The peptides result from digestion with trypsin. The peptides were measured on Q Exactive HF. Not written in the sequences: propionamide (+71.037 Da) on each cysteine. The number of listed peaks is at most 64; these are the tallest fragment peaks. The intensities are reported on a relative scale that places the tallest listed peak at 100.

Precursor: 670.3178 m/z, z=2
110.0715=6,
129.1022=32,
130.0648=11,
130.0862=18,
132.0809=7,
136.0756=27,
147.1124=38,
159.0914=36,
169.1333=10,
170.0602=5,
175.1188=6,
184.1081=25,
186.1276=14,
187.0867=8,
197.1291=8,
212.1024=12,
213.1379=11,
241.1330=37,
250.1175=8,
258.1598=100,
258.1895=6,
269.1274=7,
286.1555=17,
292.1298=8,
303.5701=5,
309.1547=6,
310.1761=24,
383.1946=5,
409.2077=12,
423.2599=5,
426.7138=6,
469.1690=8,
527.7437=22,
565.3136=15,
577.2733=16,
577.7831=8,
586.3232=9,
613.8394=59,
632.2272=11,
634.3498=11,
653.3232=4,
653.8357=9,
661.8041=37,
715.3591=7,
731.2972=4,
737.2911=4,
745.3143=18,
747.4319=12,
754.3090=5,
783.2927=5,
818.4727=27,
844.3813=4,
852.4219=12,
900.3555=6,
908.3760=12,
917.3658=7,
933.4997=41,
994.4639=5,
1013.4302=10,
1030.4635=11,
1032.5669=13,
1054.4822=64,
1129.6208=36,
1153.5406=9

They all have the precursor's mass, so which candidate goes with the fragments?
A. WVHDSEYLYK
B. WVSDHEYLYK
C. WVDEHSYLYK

B, sequence WVSDHEYLYK.

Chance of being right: 0.99
Peak assignments: 147.1124 y1, 310.1761 y2, 423.2599 y3, 586.3232 y4, 715.3591 y5, 852.4219 y6, 426.7138 y6++, 1054.4822 y8, 527.7437 y8++, 1153.5406 y9, 577.2733 y9++, 286.1555 b2, 754.3090 b6, 917.3658 b7, 1030.4635 b8, 129.1022 y1-H2O, 130.0862 y1-NH3, 258.1598 a2, 661.8041 parent-NH3++, 469.1690 int SDHE, 110.0715 H immonium, 136.0756 Y immonium, 159.0914 W immonium